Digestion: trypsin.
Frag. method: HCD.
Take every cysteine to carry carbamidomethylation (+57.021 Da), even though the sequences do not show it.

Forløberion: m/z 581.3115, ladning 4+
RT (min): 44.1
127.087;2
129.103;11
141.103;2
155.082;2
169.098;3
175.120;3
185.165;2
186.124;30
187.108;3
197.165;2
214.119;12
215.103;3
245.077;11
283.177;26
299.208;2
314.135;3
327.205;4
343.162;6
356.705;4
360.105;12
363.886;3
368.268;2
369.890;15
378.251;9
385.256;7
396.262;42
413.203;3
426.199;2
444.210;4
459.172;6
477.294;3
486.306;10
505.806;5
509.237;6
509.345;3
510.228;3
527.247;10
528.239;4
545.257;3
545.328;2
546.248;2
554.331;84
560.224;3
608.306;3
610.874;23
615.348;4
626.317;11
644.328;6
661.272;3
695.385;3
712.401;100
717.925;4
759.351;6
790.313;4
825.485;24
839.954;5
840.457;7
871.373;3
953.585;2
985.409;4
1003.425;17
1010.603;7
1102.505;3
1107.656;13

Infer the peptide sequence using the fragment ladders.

Converting the precursor at m/z 581.3115 (4+) to neutral mass gives 2321.217 Da.

y ladder, read from the C-terminal end, beginning with water plus a proton (19.018):
y1 175.120: +156.102 = R
y3 385.256: +210.136 = a gap consistent with L/I + P
y4 486.306: +101.050 = T
y5 615.348: +129.042 = E
y6 712.401: +97.053 = P
y7 825.485: +113.084 = L/I
y8 953.585: +128.100 = K
y9 1010.603: +57.018 = G
y10 1107.656: +97.053 = P
The last y ion falls 1214.57 short of MH+, which corresponds to a gap, left open

b series, read from the N-terminus, beginning at a proton (1.007):
b2 214.119: +213.112 = a gap consistent with G + R, or N + V
b3 343.162: +129.043 = E
b4 444.210: +101.048 = T
b5 545.257: +101.047 = T
b6 644.328: +99.071 = V
b7 759.351: +115.023 = D
b9 1003.425: +244.074 = a gap consistent with D + E, or M(+15.99) + P

The complement of y 1107.656 lies 212.15 from b 1003.425: a gap consistent with L/I + V

That gives (213.112 Da)ETTVD(244.074 Da)(212.15 Da)PGKLPET(210.136 Da)R; these steps do not settle the rest. Leu and Ile weigh the same, so both are written L.

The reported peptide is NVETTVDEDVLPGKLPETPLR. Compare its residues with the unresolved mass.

213.112 Da is NV, whose residues add up to 213.111.
244.074 Da is ED, whose residues add up to 244.070.
212.15 Da is VL, whose residues add up to 212.152.
210.136 Da is PL, whose residues add up to 210.137.
Its calculated mass is 2321.211 Da, and the precursor gives 2321.217.

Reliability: 0.99
Fragment ions: internal PG-CO at 127.09; internal PG at 155.08; y1 at 175.12; a2 at 186.12; internal VD-CO at 187.11; b2 at 214.12; internal VD at 215.10; internal DE at 245.08; internal PGK at 283.18; internal GKL at 299.21; b3 at 343.16; y6^2+ at 356.71; internal DED at 360.11; y10^3+ at 369.89; y3 at 385.26; internal LPGK at 396.26; b4-H2O at 426.20; b4 at 444.21; internal VDED at 459.17; y8^2+ at 477.29; y4 at 486.31; y9^2+ at 505.81; b5-H2O at 527.25; b5 at 545.26; y10-H2O^2+ at 545.33; y10^2+ at 554.33; y11^2+ at 610.87; y5 at 615.35; b6-H2O at 626.32; b6 at 644.33; y6 at 712.40; y13^2+ at 717.93; b7 at 759.35; y7 at 825.49; y15^2+ at 839.95; y15^2+ isotope at 840.46; b8-NH3 at 871.37; y8 at 953.59; b9-H2O at 985.41; b9 at 1003.43; y9 at 1010.60; y10 at 1107.66